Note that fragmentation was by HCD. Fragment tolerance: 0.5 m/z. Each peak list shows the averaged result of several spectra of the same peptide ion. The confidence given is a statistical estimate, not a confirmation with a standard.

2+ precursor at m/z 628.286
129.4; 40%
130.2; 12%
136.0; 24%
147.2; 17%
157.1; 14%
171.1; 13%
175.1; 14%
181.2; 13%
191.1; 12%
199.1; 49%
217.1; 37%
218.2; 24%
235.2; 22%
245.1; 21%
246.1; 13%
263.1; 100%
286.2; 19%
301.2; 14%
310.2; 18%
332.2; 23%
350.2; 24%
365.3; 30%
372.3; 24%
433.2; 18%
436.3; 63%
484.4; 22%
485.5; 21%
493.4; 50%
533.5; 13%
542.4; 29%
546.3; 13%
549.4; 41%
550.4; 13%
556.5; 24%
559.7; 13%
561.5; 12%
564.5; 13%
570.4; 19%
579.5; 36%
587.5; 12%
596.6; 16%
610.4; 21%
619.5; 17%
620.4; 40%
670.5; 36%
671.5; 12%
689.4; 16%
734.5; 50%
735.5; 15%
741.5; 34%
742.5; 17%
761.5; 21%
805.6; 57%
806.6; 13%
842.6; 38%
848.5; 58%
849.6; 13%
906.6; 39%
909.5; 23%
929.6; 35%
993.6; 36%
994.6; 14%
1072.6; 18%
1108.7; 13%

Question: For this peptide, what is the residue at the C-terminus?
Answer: K, lysine.

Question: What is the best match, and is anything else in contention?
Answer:
* M[Oxidation]DSTANALAM[Oxidation]AK [0.99]

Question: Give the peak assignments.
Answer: 147.2 -> y1, 218.2 -> y2, 235.2 -> a2, 245.1 -> b2-H2O, 263.1 -> b2, 332.2 -> b3-H2O, 350.2 -> b3, 365.3 -> y3, 433.2 -> b4-H2O, 436.3 -> y4, 549.4 -> y5, 550.4 -> y5+i, 619.5 -> p-H2O^2, 620.4 -> y6, 734.5 -> y7, 735.5 -> y7+i, 805.6 -> y8, 806.6 -> y8+i, 906.6 -> y9, 993.6 -> y10, 994.6 -> y10+i, 1108.7 -> y11

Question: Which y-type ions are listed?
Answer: y1, y2, y3, y4, y5, y6, y7, y8, y9, y10 and y11.

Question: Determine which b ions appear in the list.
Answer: b2 and b3.